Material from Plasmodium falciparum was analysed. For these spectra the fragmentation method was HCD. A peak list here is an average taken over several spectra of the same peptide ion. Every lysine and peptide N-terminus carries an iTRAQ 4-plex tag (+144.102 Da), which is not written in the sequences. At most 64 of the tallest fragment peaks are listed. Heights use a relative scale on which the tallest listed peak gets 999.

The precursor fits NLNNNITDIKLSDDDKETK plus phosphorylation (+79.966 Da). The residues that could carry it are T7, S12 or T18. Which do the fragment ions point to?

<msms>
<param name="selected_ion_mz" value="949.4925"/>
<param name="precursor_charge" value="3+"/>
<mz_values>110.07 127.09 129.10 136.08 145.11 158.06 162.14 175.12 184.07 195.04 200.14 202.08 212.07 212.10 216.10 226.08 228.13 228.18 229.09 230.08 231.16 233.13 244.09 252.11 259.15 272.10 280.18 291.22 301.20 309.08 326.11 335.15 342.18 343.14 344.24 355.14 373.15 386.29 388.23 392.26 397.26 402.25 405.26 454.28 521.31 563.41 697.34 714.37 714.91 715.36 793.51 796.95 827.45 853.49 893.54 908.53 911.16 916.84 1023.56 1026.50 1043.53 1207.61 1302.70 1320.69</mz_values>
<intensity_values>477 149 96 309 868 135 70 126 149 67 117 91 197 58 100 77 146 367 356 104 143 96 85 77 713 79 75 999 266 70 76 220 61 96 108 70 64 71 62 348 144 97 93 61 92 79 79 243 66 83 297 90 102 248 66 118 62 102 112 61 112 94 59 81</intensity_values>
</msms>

The modification lies on S12, hence NLNNNITDIKLS(+79.97)DDDKETK. Agreement with b10++ at 714.91 and b8 at 1043.53 is found for S12 but not for T7. The modification must be on S12, not on T18, to fit y2 at 392.26, y4++ at 397.26 and y4 at 793.51.

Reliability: 99%
Labelled peaks: [(145.11, "whole tag"), (200.14, "internal LN-CO"), (228.13, "internal LN"), (229.09, "internal NN"), (231.16, "a1"), (259.15, "b1"), (291.22, "y1"), (342.18, "internal LNN"), (343.14, "internal NNN"), (344.24, "a2"), (386.29, "internal IK"), (388.23, "internal DK"), (392.26, "y2"), (397.26, "y4++"), (402.25, "internal KE"), (521.31, "y3"), (697.34, "b5-NH3"), (714.37, "b5"), (714.91, "b10++"), (793.51, "y4"), (796.95, "y10-H3PO4++"), (827.45, "b6"), (853.49, "y11-H3PO4++"), (908.53, "y5"), (916.84, "prec-H3PO4+++"), (1023.56, "y6"), (1026.50, "b8-NH3"), (1043.53, "b8"), (1207.61, "y8-H3PO4"), (1320.69, "y9-H3PO4")]